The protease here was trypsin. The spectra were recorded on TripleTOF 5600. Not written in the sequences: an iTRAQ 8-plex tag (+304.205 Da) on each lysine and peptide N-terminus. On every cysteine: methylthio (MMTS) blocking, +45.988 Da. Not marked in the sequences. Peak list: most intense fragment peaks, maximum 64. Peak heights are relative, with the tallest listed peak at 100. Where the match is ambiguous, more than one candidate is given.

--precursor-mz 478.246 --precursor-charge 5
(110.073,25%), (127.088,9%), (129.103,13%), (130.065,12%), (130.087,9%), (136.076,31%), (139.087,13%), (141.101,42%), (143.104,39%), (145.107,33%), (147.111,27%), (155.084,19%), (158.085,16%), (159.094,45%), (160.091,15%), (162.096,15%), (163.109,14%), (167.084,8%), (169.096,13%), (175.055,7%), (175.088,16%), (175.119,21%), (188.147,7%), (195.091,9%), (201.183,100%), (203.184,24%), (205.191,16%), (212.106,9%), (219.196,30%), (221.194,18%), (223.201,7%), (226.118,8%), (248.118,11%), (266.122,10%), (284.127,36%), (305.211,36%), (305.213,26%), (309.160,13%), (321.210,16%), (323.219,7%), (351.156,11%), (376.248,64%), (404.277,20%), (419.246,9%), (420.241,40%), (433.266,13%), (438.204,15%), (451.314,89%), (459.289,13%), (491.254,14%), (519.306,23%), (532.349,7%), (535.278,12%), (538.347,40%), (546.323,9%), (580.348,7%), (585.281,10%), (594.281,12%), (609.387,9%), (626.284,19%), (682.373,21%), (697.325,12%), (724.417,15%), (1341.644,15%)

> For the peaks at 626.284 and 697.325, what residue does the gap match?
Between the peaks lies a gap of 71.041, matching alanine (A), for which the residue mass is 71.037.

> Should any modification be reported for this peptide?
None to report.

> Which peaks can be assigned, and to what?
{"451.314": "y(1)", "538.347": "y(2)", "609.387": "y(3)", "724.417": "y(4)", "376.248": "b(1)", "626.284": "b(3)", "697.325": "b(4)", "594.281": "b(9)(2+)", "1341.644": "b(11)", "459.289": "b(2)-18", "585.281": "b(9)-18(2+)", "226.118": "int GAP", "266.122": "int HGA", "110.073": "Imm-H", "305.211": "intact tag"}

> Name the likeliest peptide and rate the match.
ATCAPQHGAPGPGPADASK
Posterior probability: 0.99

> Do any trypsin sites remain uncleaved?
The peptide contains none.